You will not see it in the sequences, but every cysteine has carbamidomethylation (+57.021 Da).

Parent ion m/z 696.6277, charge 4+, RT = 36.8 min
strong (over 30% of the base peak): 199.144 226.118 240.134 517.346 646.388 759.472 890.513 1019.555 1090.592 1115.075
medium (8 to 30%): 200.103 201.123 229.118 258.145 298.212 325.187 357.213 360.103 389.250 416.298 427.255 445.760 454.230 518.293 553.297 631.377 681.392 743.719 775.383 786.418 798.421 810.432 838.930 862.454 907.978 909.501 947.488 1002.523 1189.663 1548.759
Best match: VVVEKPQVEVKDEDVAEMLETLRK (99%)
Modifications: none; Molecular formula: C121H207N31O41S; Mass error: +1.1 ppm; Share of listed intensity explained: 88%; Cleavages seen: 15 of 23; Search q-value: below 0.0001; Measured neutral mass: 2782.482 Da; Order taken from the database: P6-Q7, V8-V10, D12-D14, L22-K24
Peaks accounted for: 199.144 b2; 201.123 int VE-CO; 226.118 int PQ; 229.118 int VE; 240.134 int EK-H2O; 258.145 int EK; 298.212 b3; 325.187 int PQV; 357.213 int VEK; 360.103 int DED; 416.298 y3; 427.255 b4; 445.760 y7^2; 454.230 int PQVE; 517.346 y4; 553.297 int PQVEV; 646.388 y5; 681.392 int PQVEVK; 743.719 y19^3; 759.472 y6; 786.418 y20^3; 838.930 y14^2; 862.454 y22^3; 890.513 y7; 947.488 b17^2; 1002.523 y17^2; 1019.555 y8; 1090.592 y9; 1115.075 y19^2; 1189.663 y10; 1548.759 y13

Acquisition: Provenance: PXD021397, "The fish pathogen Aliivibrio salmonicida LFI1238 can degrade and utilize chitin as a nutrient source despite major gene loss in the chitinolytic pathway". This sample is of Aliivibrio salmonicida LFI1238 origin. Sample conditions: strain: LFI1238; medium: minimal medium with 1% beta-chitin as sole carbon source; time: mid-exponential phase. The digest was prepared with trypsin. Acquisition details: instrument Q Exactive, fragmentation HCD.